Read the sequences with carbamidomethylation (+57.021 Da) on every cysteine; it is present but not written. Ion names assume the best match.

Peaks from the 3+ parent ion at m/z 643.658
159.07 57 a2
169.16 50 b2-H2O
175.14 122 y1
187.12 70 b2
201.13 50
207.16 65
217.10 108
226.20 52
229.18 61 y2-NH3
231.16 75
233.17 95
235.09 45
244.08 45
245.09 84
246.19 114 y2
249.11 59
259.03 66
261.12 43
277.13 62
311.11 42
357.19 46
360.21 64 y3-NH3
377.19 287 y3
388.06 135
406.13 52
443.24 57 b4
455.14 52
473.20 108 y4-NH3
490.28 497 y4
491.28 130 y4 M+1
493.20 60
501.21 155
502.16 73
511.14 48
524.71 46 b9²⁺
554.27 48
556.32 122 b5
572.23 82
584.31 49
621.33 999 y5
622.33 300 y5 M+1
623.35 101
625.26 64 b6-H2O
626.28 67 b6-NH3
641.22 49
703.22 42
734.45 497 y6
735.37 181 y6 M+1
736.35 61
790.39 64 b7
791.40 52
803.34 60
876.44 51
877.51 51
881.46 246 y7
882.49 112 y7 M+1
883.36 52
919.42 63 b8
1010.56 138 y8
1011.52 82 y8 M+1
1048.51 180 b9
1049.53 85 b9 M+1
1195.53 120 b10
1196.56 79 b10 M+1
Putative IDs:
1) ADKQLSFEEFIMLMAR | 0.99
Mods: none; Share of listed intensity explained: 70%; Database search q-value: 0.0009; Protein match: Protein S100-A9 (S100A9, P06702); Location: 70-85; Specificity: one end was not made by the enzyme

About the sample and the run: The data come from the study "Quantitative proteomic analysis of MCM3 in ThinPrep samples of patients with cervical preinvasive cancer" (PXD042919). The material is from Homo sapiens. Recorded for this sample: material: cervical cytology cells (ThinPrep liquid-based sample); method: Orbitrap Fusion Lumos, DDA. The peptides result from digestion with trypsin. Expect fragment mass errors of up to 0.5 m/z.